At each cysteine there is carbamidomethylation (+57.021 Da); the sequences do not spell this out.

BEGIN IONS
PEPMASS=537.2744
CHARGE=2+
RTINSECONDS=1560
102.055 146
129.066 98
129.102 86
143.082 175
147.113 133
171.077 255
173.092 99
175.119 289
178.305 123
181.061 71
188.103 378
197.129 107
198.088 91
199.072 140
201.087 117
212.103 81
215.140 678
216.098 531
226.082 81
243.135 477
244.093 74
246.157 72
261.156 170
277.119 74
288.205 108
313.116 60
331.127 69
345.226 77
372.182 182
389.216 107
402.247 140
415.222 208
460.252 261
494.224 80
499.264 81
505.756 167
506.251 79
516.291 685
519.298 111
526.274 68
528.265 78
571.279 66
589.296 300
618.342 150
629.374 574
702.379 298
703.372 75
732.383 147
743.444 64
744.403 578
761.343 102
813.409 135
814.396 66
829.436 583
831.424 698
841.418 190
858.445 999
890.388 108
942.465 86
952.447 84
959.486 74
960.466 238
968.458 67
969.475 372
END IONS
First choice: LEELEAQGGK - very likely, 90%
Mods: none
Elemental formula: C45H76N12O18
Matched intensity: 28%
Cleavages seen: 8 of 9
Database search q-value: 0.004
Precursor neutral mass: 1072.534 Da
Order not shown by the fragments: none
Ions assigned: 831.42 -> y_8, 215.14 -> a_2, 243.14 -> b_2, 589.30 -> y_6, 702.38 -> y_7, 460.25 -> y_5, 960.47 -> y_9, 261.16 -> y_3, 102.06 -> imm E, 147.11 -> y_1, 389.22 -> y_4, 129.10 -> y_1-H2O, 814.40 -> y_8-NH3

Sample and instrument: The protease here was trypsin. Instrument used: Orbitrap Fusion Lumos.